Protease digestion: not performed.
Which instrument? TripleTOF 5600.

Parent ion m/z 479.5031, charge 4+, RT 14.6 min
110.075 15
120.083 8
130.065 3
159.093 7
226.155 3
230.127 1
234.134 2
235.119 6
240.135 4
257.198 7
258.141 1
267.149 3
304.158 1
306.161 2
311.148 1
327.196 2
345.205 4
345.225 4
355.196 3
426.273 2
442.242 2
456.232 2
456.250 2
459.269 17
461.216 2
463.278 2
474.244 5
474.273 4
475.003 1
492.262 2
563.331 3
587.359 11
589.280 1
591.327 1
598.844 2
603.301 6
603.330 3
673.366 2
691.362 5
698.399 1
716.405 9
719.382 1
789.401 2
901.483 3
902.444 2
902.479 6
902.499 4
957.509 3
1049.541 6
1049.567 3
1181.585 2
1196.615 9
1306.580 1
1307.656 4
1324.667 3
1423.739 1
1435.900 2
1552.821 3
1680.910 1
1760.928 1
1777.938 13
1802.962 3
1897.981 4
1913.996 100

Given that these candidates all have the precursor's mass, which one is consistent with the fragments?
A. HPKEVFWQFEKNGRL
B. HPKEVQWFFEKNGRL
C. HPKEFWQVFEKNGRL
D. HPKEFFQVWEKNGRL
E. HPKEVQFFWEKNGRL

E fits best. b and y ions matched to peaks: 12 for A, 14 for B, 10 for C, 11 for D and 16 for E.

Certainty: secure, 99%
Fragment matches: 120.08 -> F immonium; 159.09 -> W immonium; 235.12 -> b2; 345.21 -> b3-H2O; 345.23 -> y3; 355.20 -> int PKE; 442.24 -> y4-NH3; 459.27 -> y4; 474.24 -> b4-H2O; 475.00 -> precursor-H2O++++; 492.26 -> b4; 563.33 -> a5; 587.36 -> y5; 591.33 -> b5; 698.40 -> y6-H2O; 716.41 -> y6; 719.38 -> b6; 902.48 -> y7; 1049.54 -> y8; 1181.59 -> b9-H2O; 1196.62 -> y9; 1307.66 -> y10-NH3; 1324.67 -> y10; 1423.74 -> y11; 1552.82 -> y12; 1680.91 -> y13; 1760.93 -> y14-NH3; 1777.94 -> y14